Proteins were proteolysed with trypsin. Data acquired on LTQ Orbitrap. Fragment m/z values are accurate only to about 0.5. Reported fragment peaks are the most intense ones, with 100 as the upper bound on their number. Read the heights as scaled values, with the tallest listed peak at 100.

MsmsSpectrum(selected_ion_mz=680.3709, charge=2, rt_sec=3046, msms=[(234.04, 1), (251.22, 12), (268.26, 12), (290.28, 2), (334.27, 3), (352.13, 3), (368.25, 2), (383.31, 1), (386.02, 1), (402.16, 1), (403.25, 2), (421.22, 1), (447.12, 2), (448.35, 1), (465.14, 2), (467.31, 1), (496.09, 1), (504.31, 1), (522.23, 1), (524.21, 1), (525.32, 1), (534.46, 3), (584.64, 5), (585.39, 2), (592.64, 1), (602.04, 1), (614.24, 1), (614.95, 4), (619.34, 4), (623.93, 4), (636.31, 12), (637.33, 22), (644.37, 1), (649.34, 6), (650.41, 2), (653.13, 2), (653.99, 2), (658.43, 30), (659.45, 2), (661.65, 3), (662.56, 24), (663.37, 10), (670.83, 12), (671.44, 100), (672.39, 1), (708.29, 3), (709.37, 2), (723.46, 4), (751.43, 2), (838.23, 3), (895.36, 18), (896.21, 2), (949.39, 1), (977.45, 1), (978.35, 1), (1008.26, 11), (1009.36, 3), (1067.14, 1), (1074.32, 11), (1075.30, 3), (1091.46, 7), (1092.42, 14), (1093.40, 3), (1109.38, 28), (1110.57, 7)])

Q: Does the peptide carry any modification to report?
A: Yes. To report: a heavy SILAC label on R12.

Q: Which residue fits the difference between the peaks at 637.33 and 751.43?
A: The gap is 114.10, which matches asparagine (N), residue mass 114.04.

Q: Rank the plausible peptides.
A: LHTLGDNLLDSR(+6), probability 99%

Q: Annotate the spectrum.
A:
268.26: y2
723.46: y6
838.23: y7
895.36: y8
1008.26: y9
1109.38: y10
623.93: y11^2
251.22: b2
352.13: b3
637.33: b6
751.43: b7
1092.42: b10
1091.46: y10-H2O
334.27: b3-H2O
447.12: b4-H2O
619.34: b6-H2O
1074.32: b10-H2O
671.44: p-H2O^2
896.21: y8+i
1009.36: y9+i
1075.30: b10-H2O+i
1093.40: b10+i
1110.57: y10+i

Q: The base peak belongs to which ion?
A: m/z 671.44 = p-H2O^2; the whole peptide after loss of water.

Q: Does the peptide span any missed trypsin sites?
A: It has none.